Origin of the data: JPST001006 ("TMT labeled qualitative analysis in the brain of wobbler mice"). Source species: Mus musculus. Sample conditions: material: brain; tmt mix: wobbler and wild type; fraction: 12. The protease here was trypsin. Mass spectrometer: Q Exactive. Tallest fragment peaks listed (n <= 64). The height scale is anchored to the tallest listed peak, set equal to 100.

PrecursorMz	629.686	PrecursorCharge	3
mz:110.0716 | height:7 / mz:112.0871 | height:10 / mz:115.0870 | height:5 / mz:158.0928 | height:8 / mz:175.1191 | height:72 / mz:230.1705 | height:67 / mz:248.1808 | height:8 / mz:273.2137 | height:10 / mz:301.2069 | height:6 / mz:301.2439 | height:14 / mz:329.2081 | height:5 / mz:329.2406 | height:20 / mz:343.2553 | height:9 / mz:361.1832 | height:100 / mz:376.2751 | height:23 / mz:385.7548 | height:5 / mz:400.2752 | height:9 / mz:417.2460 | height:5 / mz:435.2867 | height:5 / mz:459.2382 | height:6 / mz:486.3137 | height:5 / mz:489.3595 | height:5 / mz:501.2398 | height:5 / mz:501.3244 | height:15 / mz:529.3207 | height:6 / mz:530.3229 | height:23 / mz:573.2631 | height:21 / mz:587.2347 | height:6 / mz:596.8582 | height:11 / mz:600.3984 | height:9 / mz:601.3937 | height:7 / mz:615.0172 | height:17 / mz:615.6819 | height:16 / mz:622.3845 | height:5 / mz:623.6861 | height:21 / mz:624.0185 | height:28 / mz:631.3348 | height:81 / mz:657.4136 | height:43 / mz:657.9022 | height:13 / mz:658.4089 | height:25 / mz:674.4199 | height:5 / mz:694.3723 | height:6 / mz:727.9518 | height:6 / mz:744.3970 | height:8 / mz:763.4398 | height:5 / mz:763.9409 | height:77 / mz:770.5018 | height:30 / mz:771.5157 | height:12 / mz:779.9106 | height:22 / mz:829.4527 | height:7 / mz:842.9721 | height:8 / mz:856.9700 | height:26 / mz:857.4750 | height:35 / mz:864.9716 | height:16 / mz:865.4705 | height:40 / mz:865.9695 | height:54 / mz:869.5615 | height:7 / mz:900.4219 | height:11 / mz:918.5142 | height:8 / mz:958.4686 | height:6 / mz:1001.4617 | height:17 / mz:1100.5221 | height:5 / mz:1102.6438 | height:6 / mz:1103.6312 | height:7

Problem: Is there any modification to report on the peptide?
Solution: Yes, list a TMT 6/10/11-plex tag on the N-terminus.

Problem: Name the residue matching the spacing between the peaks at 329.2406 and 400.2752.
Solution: The two peaks differ by 71.0346; this matches alanine (A), residue mass 71.0371.

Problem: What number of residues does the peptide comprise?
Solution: Length: 16 residues.

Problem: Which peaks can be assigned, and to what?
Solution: 361.18 = y3, 763.94 = b13^2, 175.12 = y1, 230.17 = whole tag, 657.41 = b5, 857.48 = b15^2+i, 770.50 = b6, 624.02 = parent-NH3^3, 856.97 = b15^2, 779.91 = y15^2, 573.26 = y5, 623.69 = parent-H2O^3, 329.24 = b1, 1001.46 = y9-NH3, 501.32 = b3, 301.24 = a1, 657.90 = b11^2, 900.42 = y8-NH3, 112.09 = imm. R-NH3, 600.40 = b4, 400.28 = b2, 158.09 = y1-NH3, 744.40 = y14^2, 869.56 = b7, 501.24 = y9-NH3^2, 1100.52 = y10-NH3

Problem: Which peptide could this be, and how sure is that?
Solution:
* [TMT6plex]-VATVGLVTSTRPDGER	99%